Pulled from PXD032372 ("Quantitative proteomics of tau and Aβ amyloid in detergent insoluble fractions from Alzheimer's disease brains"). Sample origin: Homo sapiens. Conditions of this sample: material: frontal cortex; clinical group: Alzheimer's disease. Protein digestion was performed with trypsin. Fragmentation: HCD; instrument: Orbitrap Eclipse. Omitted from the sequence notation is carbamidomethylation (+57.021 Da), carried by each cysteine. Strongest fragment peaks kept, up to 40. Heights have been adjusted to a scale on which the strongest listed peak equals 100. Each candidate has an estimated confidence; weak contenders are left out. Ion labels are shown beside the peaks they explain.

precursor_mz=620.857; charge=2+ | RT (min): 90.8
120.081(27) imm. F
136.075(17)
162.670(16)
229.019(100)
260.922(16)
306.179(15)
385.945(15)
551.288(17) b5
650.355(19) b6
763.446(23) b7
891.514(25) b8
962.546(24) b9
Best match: SVQHVVLQALF
ID confidence: 99%
Mods: none
Formula: C58H93N15O15
Monoisotopic mass: 1239.6976 Da
Intensity explained: 43%
Protein: Tyrosine-protein phosphatase non-receptor type 9 (PTPN9, P43378)
Protein's organism: Homo sapiens
Precursor neutral mass: 1239.699 Da
Residues the ladder does not order: S1-V5, L10-F11